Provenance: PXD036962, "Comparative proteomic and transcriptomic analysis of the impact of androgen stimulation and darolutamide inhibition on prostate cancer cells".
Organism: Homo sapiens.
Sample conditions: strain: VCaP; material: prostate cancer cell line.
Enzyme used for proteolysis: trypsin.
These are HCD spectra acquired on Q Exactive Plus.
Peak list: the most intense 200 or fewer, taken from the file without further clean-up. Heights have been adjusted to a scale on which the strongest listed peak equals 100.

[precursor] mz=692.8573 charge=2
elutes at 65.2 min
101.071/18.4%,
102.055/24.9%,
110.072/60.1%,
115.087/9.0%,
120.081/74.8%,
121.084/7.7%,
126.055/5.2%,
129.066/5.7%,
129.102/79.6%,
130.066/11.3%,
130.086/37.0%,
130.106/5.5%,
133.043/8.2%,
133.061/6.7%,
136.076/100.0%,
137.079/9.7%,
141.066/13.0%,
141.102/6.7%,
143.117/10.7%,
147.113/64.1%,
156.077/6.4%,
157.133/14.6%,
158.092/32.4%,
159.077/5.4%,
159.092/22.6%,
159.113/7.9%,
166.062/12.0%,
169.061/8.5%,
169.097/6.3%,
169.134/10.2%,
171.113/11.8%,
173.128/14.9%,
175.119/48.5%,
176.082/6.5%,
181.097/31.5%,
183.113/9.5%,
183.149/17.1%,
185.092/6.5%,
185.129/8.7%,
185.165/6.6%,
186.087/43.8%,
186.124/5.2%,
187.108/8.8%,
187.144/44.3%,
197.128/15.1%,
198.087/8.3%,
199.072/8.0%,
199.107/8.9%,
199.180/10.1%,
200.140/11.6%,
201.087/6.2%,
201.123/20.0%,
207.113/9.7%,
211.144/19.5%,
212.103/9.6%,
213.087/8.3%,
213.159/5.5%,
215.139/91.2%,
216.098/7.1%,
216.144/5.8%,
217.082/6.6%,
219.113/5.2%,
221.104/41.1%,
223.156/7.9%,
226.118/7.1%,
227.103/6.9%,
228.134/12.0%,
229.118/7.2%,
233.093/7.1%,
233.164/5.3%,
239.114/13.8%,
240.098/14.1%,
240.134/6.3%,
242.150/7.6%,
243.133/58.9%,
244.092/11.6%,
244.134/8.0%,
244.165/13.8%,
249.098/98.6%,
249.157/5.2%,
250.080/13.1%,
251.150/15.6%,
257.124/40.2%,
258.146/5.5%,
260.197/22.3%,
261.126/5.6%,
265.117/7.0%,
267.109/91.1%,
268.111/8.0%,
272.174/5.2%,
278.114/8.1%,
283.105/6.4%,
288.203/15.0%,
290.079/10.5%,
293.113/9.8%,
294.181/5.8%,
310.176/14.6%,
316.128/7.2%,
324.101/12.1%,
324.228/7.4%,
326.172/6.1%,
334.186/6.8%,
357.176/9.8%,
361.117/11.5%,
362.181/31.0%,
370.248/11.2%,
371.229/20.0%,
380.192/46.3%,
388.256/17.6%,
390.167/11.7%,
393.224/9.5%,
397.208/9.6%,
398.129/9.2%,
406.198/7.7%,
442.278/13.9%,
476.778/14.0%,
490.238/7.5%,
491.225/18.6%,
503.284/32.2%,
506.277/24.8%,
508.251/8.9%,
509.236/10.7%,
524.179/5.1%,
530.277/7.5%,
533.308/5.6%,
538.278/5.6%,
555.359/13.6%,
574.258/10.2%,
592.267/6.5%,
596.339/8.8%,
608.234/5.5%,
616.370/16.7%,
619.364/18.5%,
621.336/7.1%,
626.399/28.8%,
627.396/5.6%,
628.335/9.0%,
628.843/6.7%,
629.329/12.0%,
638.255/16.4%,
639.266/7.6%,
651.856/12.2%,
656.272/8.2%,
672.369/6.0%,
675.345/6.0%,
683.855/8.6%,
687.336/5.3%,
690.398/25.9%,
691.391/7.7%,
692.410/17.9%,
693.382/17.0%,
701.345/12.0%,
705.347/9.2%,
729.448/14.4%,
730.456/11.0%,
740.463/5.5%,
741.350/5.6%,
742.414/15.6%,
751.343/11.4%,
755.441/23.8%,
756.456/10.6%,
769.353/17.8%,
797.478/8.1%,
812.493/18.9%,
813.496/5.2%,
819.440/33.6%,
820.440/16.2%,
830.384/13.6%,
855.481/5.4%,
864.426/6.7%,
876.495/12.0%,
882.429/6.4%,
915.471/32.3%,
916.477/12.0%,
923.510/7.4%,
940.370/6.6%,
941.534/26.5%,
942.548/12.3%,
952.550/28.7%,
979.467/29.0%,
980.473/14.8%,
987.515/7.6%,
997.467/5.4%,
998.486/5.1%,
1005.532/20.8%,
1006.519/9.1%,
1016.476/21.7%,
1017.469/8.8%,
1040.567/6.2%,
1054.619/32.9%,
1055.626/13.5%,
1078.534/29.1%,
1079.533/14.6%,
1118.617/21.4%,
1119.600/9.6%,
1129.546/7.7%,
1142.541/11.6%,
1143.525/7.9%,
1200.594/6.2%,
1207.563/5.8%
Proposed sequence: EHLEM[+15.9949]LIDQLK [90%]
Modified residues: oxidation on M5 | Calculated mass: 1383.7068 Da | Share of listed intensity explained: 34% | Bond coverage: 10 of 10
Peak identities: immonium Q = 101.07 | a1+ = 102.06 | immonium H = 110.07 | y1-H2O+ = 129.10 | y1-NH3+ = 130.09 | y1-H2O+ iso1 = 130.11 | y1+ = 147.11 | a2+ = 239.11 | b2-H2O+ = 249.10 | y2+ = 260.20 | b2+ = 267.11 | b2+ iso1 = 268.11 | IDQ internal = 357.18 | b3-H2O+ = 362.18 | y3-H2O+ = 370.25 | y3-NH3+ = 371.23 | b3+ = 380.19 | y3+ = 388.26 | LEM[+15.9949] internal = 390.17 | b8-H2O++ = 490.24 | b4-H2O+ = 491.23 | y4+ = 503.28 | b4+ = 509.24 | y10-CH4SO++ = 596.34 | y5+ = 616.37 | y10++ = 628.34 | b5-H2O+ = 638.26 | b5+ = 656.27 | parent-H2O++ = 683.86 | y6+ = 729.45 | y6+ iso1 = 730.46 | b6-H2O+ = 751.34 | b6+ = 769.35 | y7-CH4SO+ = 812.49 | y7-CH4SO+ iso1 = 813.50 | b7-H2O+ = 864.43 | y7+ = 876.50 | b7+ = 882.43 | y8-CH4SO+ = 941.53 | b8-H2O+ = 979.47 | b8-H2O+ iso1 = 980.47 | y8-H2O+ = 987.52 | b8+ = 997.47 | y8+ = 1005.53 | y9-CH4SO+ = 1054.62 | y9-CH4SO+ iso1 = 1055.63 | y9+ = 1118.62